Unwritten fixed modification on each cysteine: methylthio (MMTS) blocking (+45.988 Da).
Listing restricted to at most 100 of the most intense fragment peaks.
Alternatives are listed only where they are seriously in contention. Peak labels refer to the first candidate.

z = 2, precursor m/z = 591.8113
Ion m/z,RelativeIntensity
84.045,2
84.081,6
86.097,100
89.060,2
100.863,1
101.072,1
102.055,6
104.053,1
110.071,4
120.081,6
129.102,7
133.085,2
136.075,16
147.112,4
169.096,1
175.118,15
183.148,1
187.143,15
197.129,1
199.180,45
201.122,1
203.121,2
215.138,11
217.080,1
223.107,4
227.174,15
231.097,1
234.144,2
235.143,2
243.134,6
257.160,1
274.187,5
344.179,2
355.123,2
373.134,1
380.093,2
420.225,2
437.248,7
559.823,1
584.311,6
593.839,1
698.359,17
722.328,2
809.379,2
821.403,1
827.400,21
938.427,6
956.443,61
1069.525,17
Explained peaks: 84.045 = Imm-E-H2O, 86.097 = Imm-L/I, 102.055 = Imm-E, 120.081 = Imm-F, 136.075 = Imm-Y, 175.118 = y1, 199.180 = a2, 215.138 = int(LE-CO), 227.174 = b2, 243.134 = int(LE), 257.160 = y2-NH3, 274.187 = y2, 355.123 = int(EEN-H2O), 373.134 = int(EEN), 420.225 = y3-NH3, 437.248 = y3, 584.311 = y4, 698.359 = y5, 827.400 = y6, 938.427 = y7-H2O, 956.443 = y7, 1069.525 = y8
Matches:
* ILEENFYVR | 99%
Theoretical neutral mass: 1181.6081 Da
Share of listed intensity explained: 83%
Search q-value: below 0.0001
From protein: tRNA(Thr) (cytosine(32)-N(3))-methyltransferase (ABP140, Q08641)
Precursor neutral mass: 1181.608 Da
Residues the ladder does not order: none

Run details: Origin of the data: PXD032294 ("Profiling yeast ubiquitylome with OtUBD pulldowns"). Organism(s): Saccharomyces cerevisiae. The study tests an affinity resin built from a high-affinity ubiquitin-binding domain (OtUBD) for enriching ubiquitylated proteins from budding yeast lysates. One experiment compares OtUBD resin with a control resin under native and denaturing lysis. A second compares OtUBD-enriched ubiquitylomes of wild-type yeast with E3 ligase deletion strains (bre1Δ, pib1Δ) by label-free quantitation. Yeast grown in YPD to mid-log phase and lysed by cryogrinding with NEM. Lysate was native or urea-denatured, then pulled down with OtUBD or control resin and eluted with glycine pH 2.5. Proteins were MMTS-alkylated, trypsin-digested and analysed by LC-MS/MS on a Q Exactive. Sample details: material: whole cell lysate, affinity pulldown eluate; medium: YPD; time: mid-exponential phase. Proteins were proteolysed with trypsin. The spectra were recorded on Q Exactive.